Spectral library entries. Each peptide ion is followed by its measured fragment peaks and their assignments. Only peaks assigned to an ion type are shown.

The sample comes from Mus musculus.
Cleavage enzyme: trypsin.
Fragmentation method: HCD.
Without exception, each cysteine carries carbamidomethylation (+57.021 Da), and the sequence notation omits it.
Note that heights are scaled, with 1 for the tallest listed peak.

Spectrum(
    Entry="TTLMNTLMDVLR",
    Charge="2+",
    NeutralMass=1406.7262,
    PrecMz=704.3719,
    data=[(175.11, 0.232, "a(2)"), (185.09, 0.327, "b(2)-H2O"), (203.10, 0.190, "b(2)"), (298.18, 0.359, "b(3)-H2O"), (387.27, 0.296, "y(3)"), (633.34, 0.350, "y(5)"), (746.42, 0.368, "y(6)"), (847.47, 0.371, "y(7)"), (944.48, 0.348, "y(8)-NH3"), (961.51, 0.870, "y(8)"), (1092.56, 1.000, "y(9)"), (1205.63, 0.424, "y(10)")]
)
Confidence: 0.99